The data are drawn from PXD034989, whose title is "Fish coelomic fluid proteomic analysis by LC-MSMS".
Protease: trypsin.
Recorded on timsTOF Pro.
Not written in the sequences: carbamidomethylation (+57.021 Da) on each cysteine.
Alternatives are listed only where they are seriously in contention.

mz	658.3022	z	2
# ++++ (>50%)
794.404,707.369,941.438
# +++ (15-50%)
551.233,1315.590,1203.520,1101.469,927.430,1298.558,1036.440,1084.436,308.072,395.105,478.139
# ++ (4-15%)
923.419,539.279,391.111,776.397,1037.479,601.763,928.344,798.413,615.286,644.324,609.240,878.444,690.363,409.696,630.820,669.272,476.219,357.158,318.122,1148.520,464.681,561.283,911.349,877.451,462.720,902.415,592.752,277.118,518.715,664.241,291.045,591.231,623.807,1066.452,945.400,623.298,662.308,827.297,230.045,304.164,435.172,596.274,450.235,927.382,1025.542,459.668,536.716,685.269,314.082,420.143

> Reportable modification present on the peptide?
Yes, namely oxidation on M4.

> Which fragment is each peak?
ion	m/z
int. CM(ox)	308.072
b3-H2O	357.158
int. CM(ox)S	395.105
y4	539.279
y9 2+	551.233
b5-H2O	591.231
y10-H2O 2+	592.752
y10 2+	601.763
b5	609.240
y6	707.369
y7-H2O	776.397
y7	794.404
y8-H2O	923.419
y8	941.438
y9-NH3	1084.436
y9	1101.469

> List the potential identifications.
- ITCM(ox)SPATYQK, 0.99

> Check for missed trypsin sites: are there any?
No missed cleavages.

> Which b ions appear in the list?
b5.

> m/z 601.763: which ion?
m/z: 601.763 | Ion: y10 2+ | Description: the last 10 residues (TCMSPATYQK), charge 2+

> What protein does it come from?
Versican core protein (A0A8K9UM11, Oncorhynchus mykiss), residues 1860 to 1870; it is shared, with other genes numbering 10.